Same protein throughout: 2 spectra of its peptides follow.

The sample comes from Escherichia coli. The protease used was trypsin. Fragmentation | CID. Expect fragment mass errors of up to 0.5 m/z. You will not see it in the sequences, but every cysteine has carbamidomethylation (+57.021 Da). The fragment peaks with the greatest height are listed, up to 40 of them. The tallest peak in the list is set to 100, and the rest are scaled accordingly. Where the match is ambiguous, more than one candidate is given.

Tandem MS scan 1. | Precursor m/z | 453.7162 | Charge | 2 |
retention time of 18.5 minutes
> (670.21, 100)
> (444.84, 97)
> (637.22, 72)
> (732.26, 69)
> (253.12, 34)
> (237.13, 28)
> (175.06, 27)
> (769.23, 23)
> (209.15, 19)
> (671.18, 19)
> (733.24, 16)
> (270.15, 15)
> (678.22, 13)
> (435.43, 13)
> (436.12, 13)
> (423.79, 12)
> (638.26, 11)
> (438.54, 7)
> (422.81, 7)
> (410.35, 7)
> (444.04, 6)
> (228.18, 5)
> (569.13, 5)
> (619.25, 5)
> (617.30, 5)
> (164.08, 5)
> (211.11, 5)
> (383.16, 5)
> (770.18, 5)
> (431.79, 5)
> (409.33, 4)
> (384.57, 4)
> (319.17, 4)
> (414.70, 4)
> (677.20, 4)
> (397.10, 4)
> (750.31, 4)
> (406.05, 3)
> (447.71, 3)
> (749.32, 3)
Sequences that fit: {"HVTCAYR": "99%"}
Peak assignments:
> (670.21, 100) "y_5"
> (444.84, 97) "precursor-H2O++"
> (637.22, 72) "n/a"
> (732.26, 69) "b_6"
> (253.12, 34) "n/a"
> (237.13, 28) "b_2"
> (175.06, 27) "y_1"
> (769.23, 23) "y_6"
> (209.15, 19) "a_2"
> (671.18, 19) "y_5 M+1"
> (733.24, 16) "b_6 M+1"
> (270.15, 15) "n/a"
> (678.22, 13) "n/a"
> (435.43, 13) "n/a"
> (436.12, 13) "n/a"
> (423.79, 12) "n/a"
> (638.26, 11) "n/a"
> (438.54, 7) "n/a"
> (422.81, 7) "n/a"
> (410.35, 7) "n/a"
> (444.04, 6) "n/a"
> (228.18, 5) "n/a"
> (569.13, 5) "n/a"
> (619.25, 5) "n/a"
> (617.30, 5) "n/a"
> (164.08, 5) "n/a"
> (211.11, 5) "n/a"
> (383.16, 5) "n/a"
> (770.18, 5) "y_6 M+1"
> (431.79, 5) "n/a"
> (409.33, 4) "n/a"
> (384.57, 4) "n/a"
> (319.17, 4) "n/a"
> (414.70, 4) "n/a"
> (677.20, 4) "n/a"
> (397.10, 4) "n/a"
> (750.31, 4) "n/a"
> (406.05, 3) "n/a"
> (447.71, 3) "n/a"
> (749.32, 3) "n/a"

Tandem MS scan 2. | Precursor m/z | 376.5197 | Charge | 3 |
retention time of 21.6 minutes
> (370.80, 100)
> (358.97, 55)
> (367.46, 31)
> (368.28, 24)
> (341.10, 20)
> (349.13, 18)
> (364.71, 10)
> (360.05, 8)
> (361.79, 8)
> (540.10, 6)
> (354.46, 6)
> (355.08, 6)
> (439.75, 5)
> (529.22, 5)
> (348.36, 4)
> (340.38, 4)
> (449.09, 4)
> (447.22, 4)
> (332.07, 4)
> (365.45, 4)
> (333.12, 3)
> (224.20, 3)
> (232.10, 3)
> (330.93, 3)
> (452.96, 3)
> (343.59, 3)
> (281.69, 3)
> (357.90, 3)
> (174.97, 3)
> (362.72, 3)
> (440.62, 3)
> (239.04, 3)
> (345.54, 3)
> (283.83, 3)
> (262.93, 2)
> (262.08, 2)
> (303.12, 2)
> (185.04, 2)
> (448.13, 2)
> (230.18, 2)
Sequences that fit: {"HSVELDSQGR": "98%"}
Peak assignments:
> (370.80, 100) "precursor-H2O+++"
> (358.97, 55) "n/a"
> (367.46, 31) "n/a"
> (368.28, 24) "n/a"
> (341.10, 20) "b_6++"
> (349.13, 18) "n/a"
> (364.71, 10) "n/a"
> (360.05, 8) "n/a"
> (361.79, 8) "n/a"
> (540.10, 6) "n/a"
> (354.46, 6) "n/a"
> (355.08, 6) "n/a"
> (439.75, 5) "n/a"
> (529.22, 5) "n/a"
> (348.36, 4) "n/a"
> (340.38, 4) "n/a"
> (449.09, 4) "n/a"
> (447.22, 4) "y_4"
> (332.07, 4) "n/a"
> (365.45, 4) "n/a"
> (333.12, 3) "n/a"
> (224.20, 3) "n/a"
> (232.10, 3) "y_2"
> (330.93, 3) "n/a"
> (452.96, 3) "n/a"
> (343.59, 3) "n/a"
> (281.69, 3) "n/a"
> (357.90, 3) "n/a"
> (174.97, 3) "y_1"
> (362.72, 3) "n/a"
> (440.62, 3) "n/a"
> (239.04, 3) "n/a"
> (345.54, 3) "n/a"
> (283.83, 3) "n/a"
> (262.93, 2) "n/a"
> (262.08, 2) "n/a"
> (303.12, 2) "n/a"
> (185.04, 2) "n/a"
> (448.13, 2) "n/a"
> (230.18, 2) "n/a"

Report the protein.
Glutamate synthase [NADPH] small chain (gltD, P09832).

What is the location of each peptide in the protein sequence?
HVTCAYR (313-319), HSVELDSQGR (412-421).

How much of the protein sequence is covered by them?
A total of 17 of 472 residues (4%).